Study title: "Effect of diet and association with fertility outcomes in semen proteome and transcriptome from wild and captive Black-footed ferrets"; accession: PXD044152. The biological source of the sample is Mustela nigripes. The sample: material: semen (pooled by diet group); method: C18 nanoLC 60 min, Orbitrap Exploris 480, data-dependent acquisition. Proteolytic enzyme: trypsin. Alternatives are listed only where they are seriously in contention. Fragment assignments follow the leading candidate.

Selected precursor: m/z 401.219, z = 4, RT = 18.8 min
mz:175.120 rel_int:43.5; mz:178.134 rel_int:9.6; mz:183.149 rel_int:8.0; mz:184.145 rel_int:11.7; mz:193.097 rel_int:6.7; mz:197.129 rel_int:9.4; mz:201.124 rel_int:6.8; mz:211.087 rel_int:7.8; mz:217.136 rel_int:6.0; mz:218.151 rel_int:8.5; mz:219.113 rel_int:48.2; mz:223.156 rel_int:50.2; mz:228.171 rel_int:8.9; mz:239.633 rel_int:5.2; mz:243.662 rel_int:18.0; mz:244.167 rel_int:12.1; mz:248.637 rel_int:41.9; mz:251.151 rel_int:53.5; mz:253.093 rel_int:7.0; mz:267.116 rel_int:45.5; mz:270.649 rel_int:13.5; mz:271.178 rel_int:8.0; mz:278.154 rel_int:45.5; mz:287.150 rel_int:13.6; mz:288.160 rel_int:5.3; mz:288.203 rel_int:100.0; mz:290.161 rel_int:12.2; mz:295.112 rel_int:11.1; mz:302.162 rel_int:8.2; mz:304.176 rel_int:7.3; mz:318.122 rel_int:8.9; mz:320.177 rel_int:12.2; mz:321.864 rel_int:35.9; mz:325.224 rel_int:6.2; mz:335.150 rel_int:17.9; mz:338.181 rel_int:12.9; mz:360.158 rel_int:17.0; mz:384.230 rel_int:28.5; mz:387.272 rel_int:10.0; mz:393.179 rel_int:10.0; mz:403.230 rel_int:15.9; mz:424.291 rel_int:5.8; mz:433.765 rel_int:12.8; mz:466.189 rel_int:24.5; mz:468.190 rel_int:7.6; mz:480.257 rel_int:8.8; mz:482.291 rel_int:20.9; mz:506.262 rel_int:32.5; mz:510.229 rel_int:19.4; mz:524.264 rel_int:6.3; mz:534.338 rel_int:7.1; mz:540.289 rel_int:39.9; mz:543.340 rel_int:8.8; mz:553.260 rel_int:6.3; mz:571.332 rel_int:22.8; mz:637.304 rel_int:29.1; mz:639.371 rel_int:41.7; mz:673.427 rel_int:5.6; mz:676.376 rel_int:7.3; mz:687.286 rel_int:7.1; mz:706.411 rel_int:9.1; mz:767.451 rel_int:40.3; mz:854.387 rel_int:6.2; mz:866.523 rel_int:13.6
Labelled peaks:
y1 +R 175.120
y2 +I 288.203
y3 +D 403.230
y4 +H 540.289
y4 2+ 270.649
y6 +KV 767.451
y6 2+ 384.230
y7 +V 866.523
y7 2+ 433.765
y8 2+ +P 482.291
y8 3+ 321.864
b2 +HI 251.151
b3 +S 338.181
b4 +W 524.264
y2-NH3 271.178
a2 223.156
internal PV 197.129
internal IS 201.124
internal VK 228.171
internal HD 253.093
internal PVK 325.224
internal PVKV 424.291
internal KVHD 480.257
internal PVKVHD 676.376
Top hit: HISWDPVKVHDIR, probability 99%
Modifications: none; Explained intensity: 47%; Bonds covered: 10 of 12; Stretches of unproven order: H1-I2, K8-V9